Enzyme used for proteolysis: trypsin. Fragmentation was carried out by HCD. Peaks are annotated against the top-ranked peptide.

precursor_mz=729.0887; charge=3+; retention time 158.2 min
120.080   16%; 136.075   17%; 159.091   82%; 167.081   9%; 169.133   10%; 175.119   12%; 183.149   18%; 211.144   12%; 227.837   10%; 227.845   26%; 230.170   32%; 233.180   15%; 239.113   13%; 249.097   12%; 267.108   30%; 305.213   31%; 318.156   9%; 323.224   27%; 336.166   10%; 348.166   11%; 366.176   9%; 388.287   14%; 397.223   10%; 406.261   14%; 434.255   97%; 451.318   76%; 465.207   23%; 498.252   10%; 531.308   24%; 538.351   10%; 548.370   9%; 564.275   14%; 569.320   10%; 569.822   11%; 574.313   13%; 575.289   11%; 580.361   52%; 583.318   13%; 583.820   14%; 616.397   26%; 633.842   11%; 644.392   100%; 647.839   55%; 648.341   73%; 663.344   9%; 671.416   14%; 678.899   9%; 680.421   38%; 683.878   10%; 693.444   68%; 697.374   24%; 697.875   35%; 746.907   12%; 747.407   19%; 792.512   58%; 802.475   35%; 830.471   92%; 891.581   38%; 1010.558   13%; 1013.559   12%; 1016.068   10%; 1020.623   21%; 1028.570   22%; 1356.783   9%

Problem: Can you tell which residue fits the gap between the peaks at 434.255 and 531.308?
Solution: Here the gap is 97.053, a match for proline (P) with its residue mass of 97.053.

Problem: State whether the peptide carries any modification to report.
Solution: Yes, the peptide has a TMTpro tag on the N-terminus and a TMTpro tag on K13.

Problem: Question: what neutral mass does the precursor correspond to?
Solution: Neutral mass: 2184.244 Da; formula: (m/z − 1.00728) × 3.

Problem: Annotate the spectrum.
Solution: 159.091 imm(W); 183.149 int PL-CO; 211.144 int PL; 239.113 int TH; 249.097 int HE-H2O; 267.108 int HE; 305.213 intact tag; 318.156 int PTH-H2O; 336.166 int PTH; 348.166 int HEV-H2O; 366.176 int HEV; 397.223 int PLW; 406.261 a1; 434.255 b1; 451.318 y1; 465.207 int PTHE; 531.308 b2; 564.275 int PTHEV; 574.313 b7-H2O(2+); 580.361 y2; 583.318 b7(2+); 583.820 b7(2+) isotope; 616.397 a3; 644.392 b3; 647.839 b8(2+); 648.341 b8(2+) isotope; 663.344 int PTHEVV; 693.444 y3; 697.374 b9(2+); 697.875 b9(2+) isotope; 746.907 b10(2+); 747.407 b10(2+) isotope; 792.512 y4; 802.475 a4; 830.471 b4; 891.581 y5; 1010.558 b6-H2O; 1020.623 y6; 1028.570 b6

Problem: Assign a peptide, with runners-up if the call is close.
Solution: [TMTpro]-EPLWPTHEVVLEK[TMTpro] [firm, 99%]

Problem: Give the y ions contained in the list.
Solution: y1, y2, y3, y4, y5 and y6.

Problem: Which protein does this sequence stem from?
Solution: Bromodomain adjacent to zinc finger domain protein 2A (BAZ2A, Q9UIF9), residues 1604 to 1616.

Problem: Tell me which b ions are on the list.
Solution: b1, b2, b3, b4, b6, b7, b8, b9 and b10.